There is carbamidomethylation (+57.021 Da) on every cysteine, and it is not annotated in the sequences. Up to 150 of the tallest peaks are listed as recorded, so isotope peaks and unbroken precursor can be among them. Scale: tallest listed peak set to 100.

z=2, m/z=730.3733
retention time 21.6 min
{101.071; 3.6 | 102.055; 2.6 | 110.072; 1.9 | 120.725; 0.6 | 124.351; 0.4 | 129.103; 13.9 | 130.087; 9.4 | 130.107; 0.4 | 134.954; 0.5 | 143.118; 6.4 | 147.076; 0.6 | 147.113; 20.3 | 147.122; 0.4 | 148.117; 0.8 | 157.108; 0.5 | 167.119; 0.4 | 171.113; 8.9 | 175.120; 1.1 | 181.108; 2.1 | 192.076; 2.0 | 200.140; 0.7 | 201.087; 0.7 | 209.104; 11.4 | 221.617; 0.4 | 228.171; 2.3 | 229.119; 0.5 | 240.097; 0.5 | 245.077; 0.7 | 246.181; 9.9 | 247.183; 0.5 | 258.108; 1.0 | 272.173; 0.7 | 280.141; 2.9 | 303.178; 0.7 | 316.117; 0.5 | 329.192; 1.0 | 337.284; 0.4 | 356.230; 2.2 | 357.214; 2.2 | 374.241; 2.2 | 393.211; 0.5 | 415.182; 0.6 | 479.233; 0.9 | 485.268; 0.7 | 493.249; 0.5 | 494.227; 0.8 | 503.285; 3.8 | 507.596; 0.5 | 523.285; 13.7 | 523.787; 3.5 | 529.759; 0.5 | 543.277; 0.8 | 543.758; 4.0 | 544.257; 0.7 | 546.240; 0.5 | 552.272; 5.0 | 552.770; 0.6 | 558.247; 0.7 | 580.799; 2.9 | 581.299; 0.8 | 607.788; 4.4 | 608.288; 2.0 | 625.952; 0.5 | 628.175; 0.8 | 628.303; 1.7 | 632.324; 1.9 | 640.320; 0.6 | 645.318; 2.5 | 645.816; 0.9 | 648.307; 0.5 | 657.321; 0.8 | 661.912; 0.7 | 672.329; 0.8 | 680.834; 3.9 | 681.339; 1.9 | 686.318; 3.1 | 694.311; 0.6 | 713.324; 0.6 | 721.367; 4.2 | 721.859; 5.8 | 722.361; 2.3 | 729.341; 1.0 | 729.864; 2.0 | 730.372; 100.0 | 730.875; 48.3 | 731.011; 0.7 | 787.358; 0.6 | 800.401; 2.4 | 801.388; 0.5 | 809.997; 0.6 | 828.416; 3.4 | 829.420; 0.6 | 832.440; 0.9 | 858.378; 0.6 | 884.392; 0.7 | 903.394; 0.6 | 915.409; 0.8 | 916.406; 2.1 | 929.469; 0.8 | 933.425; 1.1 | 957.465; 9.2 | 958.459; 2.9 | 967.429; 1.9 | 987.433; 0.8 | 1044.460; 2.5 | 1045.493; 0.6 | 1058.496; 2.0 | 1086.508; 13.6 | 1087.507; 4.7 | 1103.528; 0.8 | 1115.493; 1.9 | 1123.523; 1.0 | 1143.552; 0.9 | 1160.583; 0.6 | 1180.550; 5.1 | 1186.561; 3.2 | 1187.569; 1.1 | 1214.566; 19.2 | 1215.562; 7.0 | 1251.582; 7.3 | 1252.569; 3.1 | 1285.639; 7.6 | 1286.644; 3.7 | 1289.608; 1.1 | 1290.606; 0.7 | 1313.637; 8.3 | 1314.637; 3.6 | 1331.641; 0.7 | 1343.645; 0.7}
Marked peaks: y1 +K 147.113, y2 +V 246.181, y3 +Q 374.241, y4 +E 503.285, y5 +E 632.324, y7 +TV 832.440, y9^2 +GR 523.285, y10 +D 1160.583, y10^2 580.799, y11^2 +E 645.318, y12^2 +A 680.834, b2 +VA 171.113, b4 +ED 415.182, b6 +GR 628.303, b8 +TV 828.416, b9 +E 957.465, b9^2 479.233, b10 +E 1086.508, b10^2 543.758, b11 +Q 1214.566, b11^2 607.788, b12 +V 1313.637, b12^2 657.321, y1-18 129.103, y1-17 130.087, y2-18 228.171, y3-18 356.230, y3-17 357.214, y4-18 485.268, y10-17 1143.552, y12-17 1343.645, y12-17^2 672.329, b12-18^2 648.307, a2 143.118, a9 929.469, a12 1285.639, p-18^2 721.367, p-17^2 721.859, p^2 730.372, AE internal 201.087, VE internal 229.119, EQ-18 internal 240.097, ED internal 245.077, EQ internal 258.108, immonium Q 101.071, immonium E 102.055, y1-18 13C 130.107, y1 13C 148.117, y2 13C 247.183, y9^2 13C 523.787, b10^2 13C 544.257, y10^2 13C 581.299, b11^2 13C 608.288, y11^2 13C 645.816, y12^2 13C 681.339, p-17^2 13C 722.361, p^2 13C 730.875, b8 13C 829.420, b10 13C 1087.507, b11 13C 1215.562, a12 13C 1286.644, b12 13C 1314.637
First choice: VAEDGRTVEEQVK (prob. 0.99)
Calculated mass: 1458.7314 Da
Share of listed intensity explained: 80%
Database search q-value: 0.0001
From protein: 2-hydroxyglutaryl-CoA dehydratase, D-component (Moth_1418, Q2RIK8)
Taxon: Moorella thermoacetica
Measured neutral mass: 1458.732 Da
Order taken from the database: G5-R6, T7-V8

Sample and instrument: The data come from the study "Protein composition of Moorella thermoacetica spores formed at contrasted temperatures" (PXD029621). This one is from Moorella thermoacetica ATCC 39073. Conditions of this sample: strain: ATCC 39073; material: spores; treatment: sporulation at 55 °C; medium: meat liver agar; extract: total spore protein extract. Proteolysis was carried out with trypsin. Spectra were acquired by HCD fragmentation; the instrument was Exactive Plus.